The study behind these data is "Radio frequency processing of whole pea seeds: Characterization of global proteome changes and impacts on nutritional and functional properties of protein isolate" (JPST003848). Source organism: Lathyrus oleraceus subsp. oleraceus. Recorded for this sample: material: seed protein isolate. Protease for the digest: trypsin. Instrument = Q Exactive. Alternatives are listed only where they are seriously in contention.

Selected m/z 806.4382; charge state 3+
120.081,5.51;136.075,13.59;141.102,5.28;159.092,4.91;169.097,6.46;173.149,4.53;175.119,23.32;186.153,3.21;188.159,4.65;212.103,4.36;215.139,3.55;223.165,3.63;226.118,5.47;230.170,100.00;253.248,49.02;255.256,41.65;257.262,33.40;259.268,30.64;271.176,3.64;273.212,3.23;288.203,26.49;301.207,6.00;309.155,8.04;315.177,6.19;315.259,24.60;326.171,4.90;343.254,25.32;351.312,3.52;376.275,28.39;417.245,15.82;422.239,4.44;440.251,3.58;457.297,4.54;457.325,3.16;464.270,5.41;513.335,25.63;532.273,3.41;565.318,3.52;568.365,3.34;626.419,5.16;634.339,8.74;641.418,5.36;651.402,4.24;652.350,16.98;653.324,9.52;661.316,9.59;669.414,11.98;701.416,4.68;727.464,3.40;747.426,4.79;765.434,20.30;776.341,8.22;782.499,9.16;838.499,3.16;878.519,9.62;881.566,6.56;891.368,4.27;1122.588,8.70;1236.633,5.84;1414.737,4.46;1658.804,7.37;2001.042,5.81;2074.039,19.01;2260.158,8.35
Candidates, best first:
* [TMT6plex]-LPAGTIVYLVNRDDEDELR - near certain
Formula: C103[13C]4H174N27[15N]O35
Theoretical neutral mass: 2416.2801 Da
Precursor error: +5.2 ppm
Explained intensity: 41%
Bond coverage: 12 of 18
Source protein: Cupin type-1 domain-containing protein (KIW84_050649, A0A9D4WKG1)
Identified fragments: immonium Y 136.075 | y1 175.119 | PAG internal 226.118 | tag ion 230.170 | y2-NH3 271.176 | y2 288.203 | a1 315.259 | b1 343.254 | y3 417.245 | PAGTI internal 440.251 | y4 532.273 | b4 568.365 | a5 641.418 | b5-H2O 651.402 | y5 661.316 | b5 669.414 | y6 776.341 | b6 782.499 | b7 881.566 | y7 891.368 | b16 2001.042